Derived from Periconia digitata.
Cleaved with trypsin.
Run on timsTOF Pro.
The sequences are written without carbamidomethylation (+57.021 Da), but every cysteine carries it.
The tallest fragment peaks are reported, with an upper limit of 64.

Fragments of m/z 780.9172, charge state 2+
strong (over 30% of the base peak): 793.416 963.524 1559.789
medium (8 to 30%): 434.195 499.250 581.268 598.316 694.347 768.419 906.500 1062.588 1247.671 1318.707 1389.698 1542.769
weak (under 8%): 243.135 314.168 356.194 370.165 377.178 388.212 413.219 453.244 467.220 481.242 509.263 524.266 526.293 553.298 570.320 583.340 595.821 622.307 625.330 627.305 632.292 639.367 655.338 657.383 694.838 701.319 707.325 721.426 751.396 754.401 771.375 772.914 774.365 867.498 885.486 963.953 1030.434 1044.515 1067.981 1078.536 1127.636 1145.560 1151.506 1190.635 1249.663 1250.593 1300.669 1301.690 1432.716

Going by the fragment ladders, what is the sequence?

With m/z 780.9172 and charge 2+, the precursor has a neutral mass of 1559.820 Da.

The y ladder begins at 19.018 (water plus a proton) and is read from the C-terminus:
y(n) 377.178: +358.160 = a stretch of undetermined residues
y(n) 434.195: +57.017 = G
y(n) 581.268: +147.073 = F
y(n) 694.347: +113.079 = L/I
y(n) 793.416: +99.069 = V
y(n) 906.500: +113.084 = L/I
y(n) 963.524: +57.024 = G
y(n) 1062.588: +99.064 = V
y(n) 1190.635: +128.047 = Q
y(n) 1247.671: +57.036 = G
y(n) 1318.707: +71.036 = A
Interval from the last y ion to the full peptide (MH+): 242.12 = a gap that may be E + L/I, or K + N, or N + Q (this step gives no order)

Reading the b ions from the N-terminus, with a proton (1.007) as the start:
b2 243.135: +242.128 = a gap that may be E + L/I, or K + N (this step gives no order)
b3 314.168: +71.033 = A
b5 499.250: +185.082 = a gap that may be A + N, or G + Q (this step gives no order)
b6 598.316: +99.066 = V
b7 655.338: +57.022 = G
b8 768.419: +113.081 = L/I
b9 867.498: +99.079 = V
b11 1127.636: +260.138 = a gap that may be F + L/I, or L/I + M(+15.99) (this step gives no order)

Partial sequence: [242.128 Da]AGQVGLVLFG[358.160 Da]. I and L are not distinguished.

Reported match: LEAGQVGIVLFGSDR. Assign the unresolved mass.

LE weighs 242.127, for the gap of 242.128.
SDR weighs 358.160, for the gap of 358.160.
Calculated mass 1559.831 Da; observed 1559.820 Da.

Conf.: high
Peak labels:
243.135	b2
314.168	b3
356.194	int AGQV
377.178	y3
388.212	y7-H2O++
434.195	y4
481.242	b5-H2O
499.250	b5
570.320	a6
581.268	y5
595.821	y11++
598.316	b6
655.338	b7
694.347	y6
751.396	b8-NH3
768.419	b8
793.416	y7
867.498	b9
906.500	y8
963.524	y9
1062.588	y10
1127.636	b11
1190.635	y11
1247.671	y12
1300.669	y13-H2O
1301.690	y13-NH3
1318.707	y13